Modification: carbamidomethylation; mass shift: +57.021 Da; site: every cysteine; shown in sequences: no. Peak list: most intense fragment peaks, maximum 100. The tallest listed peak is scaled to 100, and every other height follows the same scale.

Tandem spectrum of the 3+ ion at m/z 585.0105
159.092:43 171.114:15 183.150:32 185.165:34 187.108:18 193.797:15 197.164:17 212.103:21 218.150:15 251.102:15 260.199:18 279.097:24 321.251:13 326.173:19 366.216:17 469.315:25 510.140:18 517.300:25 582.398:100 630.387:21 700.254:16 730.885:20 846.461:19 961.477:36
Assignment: KIQVLPIDDTIEGLAK
Reliability: secure, 99%
Mods: none
Intensity explained: 49%
Cleavages seen: 8 of 15
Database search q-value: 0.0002
Precursor neutral mass: 1752.010 Da
Residues the ladder does not order: K1-V4, P6-I7, E12-L14, A15-K16
Annotated peaks:
218.150	y2
517.300	y5
630.387	y6
366.216	y7++
846.461	y8
961.477	y9
469.315	b4
582.398	b5
171.114	int. GL
326.173	int. PID

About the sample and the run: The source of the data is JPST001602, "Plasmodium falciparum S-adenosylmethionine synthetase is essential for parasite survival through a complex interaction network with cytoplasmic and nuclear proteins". The sample: organism: Plasmodium falciparum; strain: NF54; extract: streptavidin pull-down of biotinylated proteins; method: nanoLC-MS/MS Orbitrap Exploris 480 DDA positive mode. Cleavage enzyme: trypsin. MS2 fragmentation method: HCD.